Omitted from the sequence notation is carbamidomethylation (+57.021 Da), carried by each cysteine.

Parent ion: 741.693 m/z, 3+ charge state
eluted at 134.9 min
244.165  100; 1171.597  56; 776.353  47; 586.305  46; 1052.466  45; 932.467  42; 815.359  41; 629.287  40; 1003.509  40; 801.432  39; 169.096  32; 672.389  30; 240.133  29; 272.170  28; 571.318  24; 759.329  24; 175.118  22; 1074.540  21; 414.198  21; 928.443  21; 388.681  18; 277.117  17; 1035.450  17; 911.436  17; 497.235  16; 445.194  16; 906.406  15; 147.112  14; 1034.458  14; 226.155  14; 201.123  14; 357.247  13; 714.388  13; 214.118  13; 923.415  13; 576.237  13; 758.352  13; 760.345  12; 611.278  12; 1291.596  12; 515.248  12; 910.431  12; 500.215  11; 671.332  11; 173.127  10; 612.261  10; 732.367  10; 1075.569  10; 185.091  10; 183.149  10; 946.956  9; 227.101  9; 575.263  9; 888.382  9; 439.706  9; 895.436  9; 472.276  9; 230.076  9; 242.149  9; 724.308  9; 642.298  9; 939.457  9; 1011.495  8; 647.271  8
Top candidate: PSTQTNFFEPAAMESIDIPK
Probability correct: 99%
Monoisotopic mass: 2222.0565 Da
Bonds covered: 16 of 19
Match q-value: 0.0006
Observed mass: 2222.057 Da
Order not fixed by the main ion series: P1-S2, T3-Q4, S15-I16
Ions assigned:
147.112,y1+
169.096,int(PA)
173.127,int(SI-CO)
185.091,b2+
201.123,int(SI)
226.155,y2-H2O+
227.101,int(EP)
240.133,int(PAA)
244.165,y2+
277.117,int(FE)
357.247,y3+
414.198,b4+
445.194,int(ESID)
472.276,y4+
497.235,b5-H2O+
500.215,int(PAAME)
515.248,b5+
586.305,y11++
611.278,b6-H2O+
612.261,b6-NH3+
629.287,b6+
672.389,y6+
758.352,b7-H2O+
759.329,b7-NH3+
776.353,b7+
801.432,y7+
906.406,b8-NH3+
923.415,b8+
932.467,y8+
1003.509,y9+
1034.458,b9-H2O+
1035.450,b9-NH3+
1052.466,b9+
1074.540,y10+
1171.597,y11+
1291.596,b12+

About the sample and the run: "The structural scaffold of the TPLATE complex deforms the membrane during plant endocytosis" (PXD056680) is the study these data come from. Taxon: Arabidopsis thaliana. Proteins were cut into peptides with trypsin.